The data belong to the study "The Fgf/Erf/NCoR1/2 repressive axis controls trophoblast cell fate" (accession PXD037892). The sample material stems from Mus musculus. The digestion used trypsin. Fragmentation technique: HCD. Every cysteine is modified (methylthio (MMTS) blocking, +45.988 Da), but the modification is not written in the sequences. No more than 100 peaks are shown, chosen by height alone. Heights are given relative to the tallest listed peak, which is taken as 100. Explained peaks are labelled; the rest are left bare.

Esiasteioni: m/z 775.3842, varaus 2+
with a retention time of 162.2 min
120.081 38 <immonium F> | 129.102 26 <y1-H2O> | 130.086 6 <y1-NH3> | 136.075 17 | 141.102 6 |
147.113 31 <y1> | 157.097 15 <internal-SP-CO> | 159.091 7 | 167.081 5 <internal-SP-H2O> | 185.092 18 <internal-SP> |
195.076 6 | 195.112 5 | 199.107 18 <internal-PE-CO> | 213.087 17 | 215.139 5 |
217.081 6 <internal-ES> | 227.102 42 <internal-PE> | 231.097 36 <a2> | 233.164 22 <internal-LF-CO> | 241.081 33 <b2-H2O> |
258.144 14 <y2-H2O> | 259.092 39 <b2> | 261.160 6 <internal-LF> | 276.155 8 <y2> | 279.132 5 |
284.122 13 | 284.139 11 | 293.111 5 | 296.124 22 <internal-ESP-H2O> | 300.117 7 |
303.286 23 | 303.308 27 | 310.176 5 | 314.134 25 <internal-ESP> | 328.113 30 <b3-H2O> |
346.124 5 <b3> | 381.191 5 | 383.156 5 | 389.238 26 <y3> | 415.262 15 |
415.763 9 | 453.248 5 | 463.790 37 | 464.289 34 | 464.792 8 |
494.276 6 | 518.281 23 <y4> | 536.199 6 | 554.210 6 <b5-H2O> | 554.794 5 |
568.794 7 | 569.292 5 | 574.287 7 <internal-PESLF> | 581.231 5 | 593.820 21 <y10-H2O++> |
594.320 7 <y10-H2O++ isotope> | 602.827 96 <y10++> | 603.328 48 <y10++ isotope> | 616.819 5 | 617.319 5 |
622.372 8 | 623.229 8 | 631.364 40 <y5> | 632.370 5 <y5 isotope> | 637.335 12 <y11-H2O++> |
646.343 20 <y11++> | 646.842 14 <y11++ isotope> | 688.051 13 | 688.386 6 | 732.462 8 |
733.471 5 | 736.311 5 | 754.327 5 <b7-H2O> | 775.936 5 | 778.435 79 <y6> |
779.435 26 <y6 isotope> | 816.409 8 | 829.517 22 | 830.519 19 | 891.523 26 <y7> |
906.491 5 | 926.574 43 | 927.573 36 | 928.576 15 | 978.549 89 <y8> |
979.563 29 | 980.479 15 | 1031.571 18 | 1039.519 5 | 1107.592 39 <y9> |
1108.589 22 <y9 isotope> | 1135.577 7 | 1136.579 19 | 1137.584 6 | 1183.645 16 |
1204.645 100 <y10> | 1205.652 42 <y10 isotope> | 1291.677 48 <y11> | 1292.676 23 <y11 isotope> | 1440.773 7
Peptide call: EESPESLFLELEK
Reliability: 99%
Not ruled out: none in contention
Chemical formula: C69H108N14O26 | Intensity explained: 66% | Bond coverage: 11 of 12 | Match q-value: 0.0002 | Protein: Protein virilizer homolog (Virma, A2AIV2) | Species: Mus musculus | Neutral mass: 1548.754 Da | Order taken from the database: none